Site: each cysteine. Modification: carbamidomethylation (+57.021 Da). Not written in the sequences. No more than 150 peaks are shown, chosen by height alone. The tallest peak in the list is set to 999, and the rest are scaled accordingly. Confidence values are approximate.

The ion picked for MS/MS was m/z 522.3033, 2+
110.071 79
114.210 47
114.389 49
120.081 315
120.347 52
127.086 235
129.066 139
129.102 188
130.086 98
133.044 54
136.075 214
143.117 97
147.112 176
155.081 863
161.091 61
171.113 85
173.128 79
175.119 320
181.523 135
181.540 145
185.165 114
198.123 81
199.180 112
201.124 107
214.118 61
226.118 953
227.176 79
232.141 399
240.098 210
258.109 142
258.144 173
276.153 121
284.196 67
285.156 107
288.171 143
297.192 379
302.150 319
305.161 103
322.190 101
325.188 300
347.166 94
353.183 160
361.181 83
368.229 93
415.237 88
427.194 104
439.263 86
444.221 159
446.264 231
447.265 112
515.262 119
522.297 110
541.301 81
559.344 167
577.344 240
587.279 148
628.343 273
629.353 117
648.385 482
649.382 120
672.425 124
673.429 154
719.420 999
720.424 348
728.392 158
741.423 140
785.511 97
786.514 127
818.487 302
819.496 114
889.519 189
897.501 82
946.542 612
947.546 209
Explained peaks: 175.12 (y1 +R), 322.19 (y2 +F), 577.34 (y5 +AAI), 648.39 (y6 +A), 719.42 (y7 +A), 818.49 (y8 +V), 889.52 (y9 +A), 946.54 (y10 +G), 155.08 (b2 +PG), 226.12 (b3 +A), 325.19 (b4 +V), 305.16 (y2-NH3), 127.09 (a2), 198.12 (a3), 297.19 (a4), 129.07 (internal-GA), 143.12 (internal-AV-CO), 171.11 (internal-AV), 214.12 (internal-AAA), 285.16 (internal-AAAA), 120.08 (imm F), 720.42 (y7+i), 819.50 (y8+i), 947.55 (y10+i)
Putative IDs:
#1 PGAVAAAAIFR (confident)
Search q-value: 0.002; Protein match: Triokinase/FMN cyclase (Tkfc, Q8VC30); Protein's organism: Mus musculus; Neutral mass: 1042.592 Da; Peptide ends: one end was not made by the enzyme; Residues whose order the peaks leave open: A7-I9

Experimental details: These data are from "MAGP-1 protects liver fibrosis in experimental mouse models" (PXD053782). Origin (species): Mus musculus. Digestion: trypsin. The fragmentation method was HCD, and the measurements were made on LTQ Orbitrap Elite.